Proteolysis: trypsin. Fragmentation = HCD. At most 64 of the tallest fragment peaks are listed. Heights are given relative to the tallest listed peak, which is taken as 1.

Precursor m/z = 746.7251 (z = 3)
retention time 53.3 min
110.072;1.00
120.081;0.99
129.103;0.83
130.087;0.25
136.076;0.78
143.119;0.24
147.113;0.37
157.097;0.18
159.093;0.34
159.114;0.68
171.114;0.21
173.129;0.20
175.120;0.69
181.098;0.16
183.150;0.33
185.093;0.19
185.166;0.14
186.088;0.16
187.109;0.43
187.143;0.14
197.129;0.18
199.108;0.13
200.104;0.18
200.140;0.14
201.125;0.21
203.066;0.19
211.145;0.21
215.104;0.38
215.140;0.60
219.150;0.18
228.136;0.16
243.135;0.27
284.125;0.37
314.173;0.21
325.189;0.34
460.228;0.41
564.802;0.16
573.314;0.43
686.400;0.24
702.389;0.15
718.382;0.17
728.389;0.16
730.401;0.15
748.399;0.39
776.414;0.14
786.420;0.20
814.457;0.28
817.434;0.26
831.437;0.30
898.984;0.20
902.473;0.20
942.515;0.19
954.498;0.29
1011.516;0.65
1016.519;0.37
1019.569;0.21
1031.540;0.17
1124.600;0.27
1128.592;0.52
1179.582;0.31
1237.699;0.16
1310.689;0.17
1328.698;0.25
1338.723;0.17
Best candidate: ELAQGGSGTLSIIGHSAGGWLAR
P(correct): 75%
Other possibilities: ELAQGGSGSLTLIGHSAGGWLAR (confidence 10%)
Peak assignments (first sequence): [(175.120, "y1"), (730.401, "y7"), (817.434, "y8"), (954.498, "y9"), (1011.516, "y10"), (1124.600, "y11"), (1237.699, "y12"), (898.984, "y19(2+)"), (243.135, "b2"), (314.173, "b3"), (215.140, "a2"), (186.088, "internal AGG"), (110.072, "imm. H"), (159.093, "imm. W")]